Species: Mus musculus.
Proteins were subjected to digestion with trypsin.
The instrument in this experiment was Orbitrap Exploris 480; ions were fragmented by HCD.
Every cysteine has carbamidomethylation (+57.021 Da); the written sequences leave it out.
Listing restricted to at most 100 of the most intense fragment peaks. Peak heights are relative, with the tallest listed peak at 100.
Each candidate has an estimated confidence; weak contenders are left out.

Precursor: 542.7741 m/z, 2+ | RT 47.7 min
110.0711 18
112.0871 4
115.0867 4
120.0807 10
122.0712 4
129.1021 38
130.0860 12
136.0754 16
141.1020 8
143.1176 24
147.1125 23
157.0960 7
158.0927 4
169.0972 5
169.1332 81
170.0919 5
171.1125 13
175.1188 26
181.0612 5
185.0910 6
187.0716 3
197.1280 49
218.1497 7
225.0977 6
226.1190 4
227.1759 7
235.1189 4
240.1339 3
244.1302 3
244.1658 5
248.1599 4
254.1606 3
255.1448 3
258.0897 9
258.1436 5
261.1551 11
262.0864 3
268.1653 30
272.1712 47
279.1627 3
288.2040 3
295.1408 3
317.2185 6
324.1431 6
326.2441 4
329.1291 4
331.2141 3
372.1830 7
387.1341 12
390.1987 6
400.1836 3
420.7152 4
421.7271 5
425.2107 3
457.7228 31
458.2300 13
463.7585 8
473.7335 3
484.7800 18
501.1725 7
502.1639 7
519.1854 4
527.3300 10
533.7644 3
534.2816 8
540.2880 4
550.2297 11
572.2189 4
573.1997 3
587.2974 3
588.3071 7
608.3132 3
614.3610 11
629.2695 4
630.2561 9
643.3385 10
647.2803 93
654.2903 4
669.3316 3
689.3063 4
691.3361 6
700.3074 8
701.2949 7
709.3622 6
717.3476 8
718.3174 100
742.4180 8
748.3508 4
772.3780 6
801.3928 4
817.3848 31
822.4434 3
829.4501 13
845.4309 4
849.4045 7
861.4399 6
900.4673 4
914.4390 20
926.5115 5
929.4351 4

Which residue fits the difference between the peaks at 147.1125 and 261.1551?
It works out to 114.0426, which fits asparagine (N) (residue mass 114.0429).

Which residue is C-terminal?
The residue is lysine (K).

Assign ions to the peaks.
[(147.1125, "y1"), (261.1551, "y2"), (390.1987, "y3"), (550.2297, "y4"), (647.2803, "y5"), (324.1431, "y5++"), (718.3174, "y6"), (817.3848, "y7"), (914.4390, "y8"), (457.7228, "y8++"), (171.1125, "b2"), (268.1653, "b3"), (129.1021, "y1-H2O"), (130.0860, "y1-NH3"), (244.1302, "y2-NH3"), (372.1830, "y3-H2O"), (629.2695, "y5-H2O"), (630.2561, "y5-NH3"), (700.3074, "y6-H2O"), (701.2949, "y6-NH3"), (143.1176, "a2"), (533.7644, "precursor-H2O++"), (329.1291, "APC internal"), (387.1341, "PCE internal"), (501.1725, "PCEN internal"), (654.2903, "PVAPCE internal")]

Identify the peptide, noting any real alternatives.
VAPVAPCENK
P(correct): 0.99
Could also be: none in contention
Probable co-eluting peptide: GTPSQSPVVGR (2+), giving y1 175.1188, y5 527.3300, y6 614.3610, y7 742.4180, y8 829.4501